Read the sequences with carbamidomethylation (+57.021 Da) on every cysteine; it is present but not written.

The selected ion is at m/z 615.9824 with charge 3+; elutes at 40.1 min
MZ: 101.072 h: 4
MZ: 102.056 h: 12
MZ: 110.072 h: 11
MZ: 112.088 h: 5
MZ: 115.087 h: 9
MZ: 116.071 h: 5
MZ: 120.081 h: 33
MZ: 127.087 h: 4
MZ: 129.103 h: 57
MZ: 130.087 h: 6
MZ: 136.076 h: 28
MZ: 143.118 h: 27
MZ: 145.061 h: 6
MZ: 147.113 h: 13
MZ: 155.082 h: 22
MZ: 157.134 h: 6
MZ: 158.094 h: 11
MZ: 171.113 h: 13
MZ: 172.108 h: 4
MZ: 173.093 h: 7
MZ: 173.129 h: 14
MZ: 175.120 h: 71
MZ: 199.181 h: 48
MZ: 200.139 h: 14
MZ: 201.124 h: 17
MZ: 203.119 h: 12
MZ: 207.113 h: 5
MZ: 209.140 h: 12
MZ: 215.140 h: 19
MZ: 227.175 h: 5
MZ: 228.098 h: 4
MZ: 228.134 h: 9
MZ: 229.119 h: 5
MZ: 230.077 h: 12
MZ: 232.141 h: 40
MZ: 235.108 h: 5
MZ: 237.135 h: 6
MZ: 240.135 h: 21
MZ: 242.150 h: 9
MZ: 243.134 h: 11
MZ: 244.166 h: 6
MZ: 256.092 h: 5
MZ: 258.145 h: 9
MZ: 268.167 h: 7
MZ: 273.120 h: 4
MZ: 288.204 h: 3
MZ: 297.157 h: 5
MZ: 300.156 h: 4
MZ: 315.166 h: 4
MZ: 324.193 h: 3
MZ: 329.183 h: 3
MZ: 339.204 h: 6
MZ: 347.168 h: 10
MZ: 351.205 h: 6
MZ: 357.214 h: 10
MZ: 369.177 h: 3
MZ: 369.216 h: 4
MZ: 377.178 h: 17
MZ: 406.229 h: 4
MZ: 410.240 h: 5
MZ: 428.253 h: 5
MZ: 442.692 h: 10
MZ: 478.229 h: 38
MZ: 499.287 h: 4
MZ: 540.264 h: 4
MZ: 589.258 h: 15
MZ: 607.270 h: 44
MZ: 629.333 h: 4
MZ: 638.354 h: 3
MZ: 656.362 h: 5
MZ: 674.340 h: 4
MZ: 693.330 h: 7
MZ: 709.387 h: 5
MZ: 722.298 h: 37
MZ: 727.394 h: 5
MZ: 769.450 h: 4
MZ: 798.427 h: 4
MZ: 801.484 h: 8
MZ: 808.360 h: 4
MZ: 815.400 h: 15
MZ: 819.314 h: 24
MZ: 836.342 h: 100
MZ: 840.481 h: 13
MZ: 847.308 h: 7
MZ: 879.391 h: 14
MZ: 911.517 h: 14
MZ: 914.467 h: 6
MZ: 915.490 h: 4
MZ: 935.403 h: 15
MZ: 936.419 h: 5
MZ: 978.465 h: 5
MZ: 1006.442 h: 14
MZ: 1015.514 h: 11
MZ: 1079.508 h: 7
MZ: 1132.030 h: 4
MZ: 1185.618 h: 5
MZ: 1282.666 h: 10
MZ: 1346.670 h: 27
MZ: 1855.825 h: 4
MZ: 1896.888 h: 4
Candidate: EKVIEGIAAVNDETSDR - confident, 98%
Mass error: +7.5 ppm | Backbone bonds with an ion: 12 of 16 | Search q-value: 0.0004 | Protein match: DNA gyrase subunit A (gyrA, A0AA87NPH2) | Residues: 286-302
Peak labels: y1 (175.120) | y3 (377.178) | y4 (478.229) | y5 (607.270) | y6 (722.298) | y7 (836.342) | y8 (935.403) | y9 (1006.442) | b2 (258.145) | b3 (357.214) | b6 (656.362) | b7 (769.450) | b8 (840.481) | b9 (911.517) | y1-NH3 (158.094) | y2-NH3 (273.120) | y5-H2O (589.258) | y7-NH3 (819.314) | b2-H2O (240.135) | b3-H2O (339.204) | b6-H2O (638.354) | a1 (102.056) | GIA internal (242.150) | IEG internal (300.156) | immonium R-NH3 (112.088)

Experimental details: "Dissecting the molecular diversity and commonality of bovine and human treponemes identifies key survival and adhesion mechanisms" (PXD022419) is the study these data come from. Experimental condition: organism: Treponema sp. T19; material: cell pellet. Enzyme used for proteolysis: trypsin. These spectra were measured on Q Exactive.